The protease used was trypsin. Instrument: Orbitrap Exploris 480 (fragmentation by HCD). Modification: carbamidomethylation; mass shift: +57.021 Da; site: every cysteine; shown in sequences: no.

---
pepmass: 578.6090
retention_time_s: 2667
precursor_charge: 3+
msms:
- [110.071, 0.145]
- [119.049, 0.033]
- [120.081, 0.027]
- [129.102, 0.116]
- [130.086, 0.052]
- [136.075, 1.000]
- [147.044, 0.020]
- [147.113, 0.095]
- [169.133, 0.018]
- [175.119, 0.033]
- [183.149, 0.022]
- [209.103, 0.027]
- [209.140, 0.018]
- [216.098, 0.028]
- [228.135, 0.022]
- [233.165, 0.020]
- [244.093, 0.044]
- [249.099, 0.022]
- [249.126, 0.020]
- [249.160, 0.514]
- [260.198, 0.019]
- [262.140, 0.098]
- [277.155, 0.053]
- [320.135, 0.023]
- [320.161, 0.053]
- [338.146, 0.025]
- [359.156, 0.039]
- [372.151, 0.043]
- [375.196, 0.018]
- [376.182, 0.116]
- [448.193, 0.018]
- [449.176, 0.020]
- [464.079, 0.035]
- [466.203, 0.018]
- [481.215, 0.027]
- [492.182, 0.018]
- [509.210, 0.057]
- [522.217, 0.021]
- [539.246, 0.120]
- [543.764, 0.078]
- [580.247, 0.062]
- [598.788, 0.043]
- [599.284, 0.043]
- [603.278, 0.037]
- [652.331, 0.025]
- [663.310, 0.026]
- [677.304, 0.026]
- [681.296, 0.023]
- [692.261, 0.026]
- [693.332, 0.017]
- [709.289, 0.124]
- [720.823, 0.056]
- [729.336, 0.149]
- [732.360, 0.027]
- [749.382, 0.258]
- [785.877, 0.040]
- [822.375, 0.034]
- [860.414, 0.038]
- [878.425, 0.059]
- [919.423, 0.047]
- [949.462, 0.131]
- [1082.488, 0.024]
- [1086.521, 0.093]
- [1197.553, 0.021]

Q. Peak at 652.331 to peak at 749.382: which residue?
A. For a gap of 97.051, the match is proline (P), with residue mass 97.053.

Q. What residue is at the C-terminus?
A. Lysine (K).

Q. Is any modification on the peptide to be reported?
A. No, nothing to report.

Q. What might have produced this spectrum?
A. YINEQHAEPLYNDK
Confidence in the match: near certain, 99%

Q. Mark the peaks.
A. {"110.071": "immonium H", "129.102": "y1-H2O+", "130.086": "y1-NH3+", "136.075": "immonium Y", "147.113": "y1+", "209.103": "internal-HA", "216.098": "internal-NE-CO", "228.135": "internal-IN", "244.093": "internal-NE", "249.160": "a2+", "262.140": "y2+", "277.155": "b2+", "320.135": "internal-HAE-H2O", "338.146": "internal-HAE", "359.156": "y3-NH3+", "372.151": "internal-NEQ", "375.196": "y6++", "376.182": "y3+", "466.203": "internal-EQHA", "509.210": "internal-NEQH", "522.217": "y4-NH3+", "539.246": "y4+", "543.764": "y9++", "598.788": "y10-H2O++", "599.284": "y10-NH3++", "603.278": "internal-PLYND", "652.331": "y5+", "663.310": "y11-H2O++", "720.823": "y12-NH3++", "729.336": "y12++", "732.360": "y6-NH3+", "749.382": "y6+", "785.877": "y13++", "860.414": "y7-H2O+", "878.425": "y7+", "949.462": "y8+", "1082.488": "b9+", "1086.521": "y9+", "1197.553": "y10-NH3+"}

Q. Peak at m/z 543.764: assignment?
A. m/z 543.764 is y9++: the last 9 residues (HAEPLYNDK), charge 2+.

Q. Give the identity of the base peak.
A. m/z 136.075, ion immonium Y, the immonium ion of tyrosine.